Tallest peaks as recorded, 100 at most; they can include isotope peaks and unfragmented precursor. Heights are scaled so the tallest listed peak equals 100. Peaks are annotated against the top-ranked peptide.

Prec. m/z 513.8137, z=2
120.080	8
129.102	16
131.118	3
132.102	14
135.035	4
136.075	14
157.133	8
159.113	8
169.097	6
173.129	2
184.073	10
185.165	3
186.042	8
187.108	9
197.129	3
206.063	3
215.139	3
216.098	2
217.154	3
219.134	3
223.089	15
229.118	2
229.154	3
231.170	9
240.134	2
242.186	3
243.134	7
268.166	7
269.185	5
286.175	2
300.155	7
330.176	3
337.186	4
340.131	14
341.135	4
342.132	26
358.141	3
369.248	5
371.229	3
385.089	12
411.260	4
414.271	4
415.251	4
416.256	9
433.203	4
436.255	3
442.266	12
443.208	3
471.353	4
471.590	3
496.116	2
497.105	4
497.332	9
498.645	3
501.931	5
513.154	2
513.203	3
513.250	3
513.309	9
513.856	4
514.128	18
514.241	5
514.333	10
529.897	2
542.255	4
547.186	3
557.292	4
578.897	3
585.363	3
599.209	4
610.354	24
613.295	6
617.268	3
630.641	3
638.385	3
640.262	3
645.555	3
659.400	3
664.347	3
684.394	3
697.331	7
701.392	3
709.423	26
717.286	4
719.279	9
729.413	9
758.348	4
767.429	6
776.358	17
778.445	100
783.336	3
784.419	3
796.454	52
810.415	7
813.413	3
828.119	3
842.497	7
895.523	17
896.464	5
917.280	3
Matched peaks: 132.10 [y1] | 231.17 [y2] | 585.36 [y6] | 371.23 [b3] | 442.27 [b4] | 610.35 [b6] | 709.42 [b7] | 796.45 [b8] | 895.52 [b9] | 638.39 [y7-H2O] | 240.13 [b2-H2O] | 778.45 [b8-H2O] | 414.27 [a4] | 268.17 [internal-PAV] | 286.18 [internal-VSV]
What it could be:
  KELAPAVSVL - 99%
PTMs: none; Calculated mass: 1025.6121 Da; Explained intensity: 37%; Bonds covered: 6 of 9; Protein match: Coatomer subunit gamma-1 (COPG1, Q9Y678); Location: 283-292; Taxon: Homo sapiens

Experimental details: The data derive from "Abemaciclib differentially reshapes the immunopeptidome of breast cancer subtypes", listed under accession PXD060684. Taxon: Homo sapiens. Experimental condition: strain: CAMA-1; material: cell line; health: breast adenocarcinoma (HR+); treatment: abemaciclib. The spectra come from peptides that were not subjected to protease digestion. Instrument | LTQ FT.